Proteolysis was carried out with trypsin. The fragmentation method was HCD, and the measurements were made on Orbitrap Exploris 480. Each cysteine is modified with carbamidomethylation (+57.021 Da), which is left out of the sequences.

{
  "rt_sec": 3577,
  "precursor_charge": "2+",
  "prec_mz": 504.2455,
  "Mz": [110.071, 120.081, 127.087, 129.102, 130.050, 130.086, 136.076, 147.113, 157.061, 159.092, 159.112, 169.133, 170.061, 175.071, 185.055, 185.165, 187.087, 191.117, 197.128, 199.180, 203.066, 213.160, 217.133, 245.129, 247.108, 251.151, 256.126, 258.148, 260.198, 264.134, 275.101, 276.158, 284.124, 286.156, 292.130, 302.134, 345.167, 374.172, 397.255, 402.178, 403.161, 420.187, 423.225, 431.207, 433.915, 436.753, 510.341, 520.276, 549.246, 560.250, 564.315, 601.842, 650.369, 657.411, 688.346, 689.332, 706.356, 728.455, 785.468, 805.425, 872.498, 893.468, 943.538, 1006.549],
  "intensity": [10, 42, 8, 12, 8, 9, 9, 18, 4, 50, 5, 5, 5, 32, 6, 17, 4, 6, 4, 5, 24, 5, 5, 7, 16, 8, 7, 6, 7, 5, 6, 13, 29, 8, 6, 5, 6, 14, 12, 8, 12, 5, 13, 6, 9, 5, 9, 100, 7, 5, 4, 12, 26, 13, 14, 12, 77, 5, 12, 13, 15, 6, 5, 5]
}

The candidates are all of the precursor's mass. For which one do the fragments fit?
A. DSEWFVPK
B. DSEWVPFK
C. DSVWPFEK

Candidate C. Matched ions (b and y): 3 for A, 3 for B and 8 for C.

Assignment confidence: 99%
Annotated peaks: y(4) 520.276, y(5) 706.356, imm(W) 159.092, imm(F) 120.081, a(2) 175.071, b(3)-H2O 284.124, b(2) 203.066, y(1) 147.113, int PFE 374.172, y(5)-H2O 688.346, y(6) 805.425, y(2) 276.158, y(3) 423.225, y(1)-H2O 129.102, y(5)-NH3 689.332, y(1)-NH3 130.086, int VW 286.156, int PF 245.129, b(2)-H2O 185.055, y(2)-H2O 258.148, y(5)-NH3++ 345.167, int WPF 431.207, int WPFE 560.250, int PF-CO 217.133, b(3) 302.134